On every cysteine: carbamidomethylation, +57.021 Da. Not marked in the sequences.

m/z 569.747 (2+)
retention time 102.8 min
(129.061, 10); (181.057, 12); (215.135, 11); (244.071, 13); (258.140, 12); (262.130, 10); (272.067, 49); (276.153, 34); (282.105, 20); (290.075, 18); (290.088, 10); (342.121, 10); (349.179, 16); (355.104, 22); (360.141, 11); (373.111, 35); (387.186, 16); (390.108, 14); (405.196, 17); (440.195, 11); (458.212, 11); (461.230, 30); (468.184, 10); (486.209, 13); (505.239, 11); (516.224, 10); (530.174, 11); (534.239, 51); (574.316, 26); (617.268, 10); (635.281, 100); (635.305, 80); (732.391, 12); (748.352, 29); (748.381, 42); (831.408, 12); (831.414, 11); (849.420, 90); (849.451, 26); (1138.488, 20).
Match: ECTLTEEEK, high
PTMs: only the fixed ones | Molecular formula: C45H75N11O21S | Bond coverage: 6 of 8 | Neutral mass: 1137.479 Da | Order not shown by the fragments: E1-C2, E8-K9
Peak labels: 635.28 is y5+, 849.42 is y7+, 534.24 is y4+, 272.07 is b2-H2O+, 748.38 is y6+, 373.11 is b3-H2O+, 276.15 is y2+, 1138.49 is prec+, 290.08 is b2+, 405.20 is y3+, 387.19 is y3-H2O+, 486.21 is b4-H2O+, 258.14 is y2-H2O+, 831.41 is y7-H2O+, 360.14 is TEE internal, 516.22 is y4-H2O+, 617.27 is y5-H2O+

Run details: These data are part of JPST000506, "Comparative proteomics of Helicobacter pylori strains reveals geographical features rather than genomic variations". Sample conditions: organism: Helicobacter pylori. Enzyme used for proteolysis: trypsin.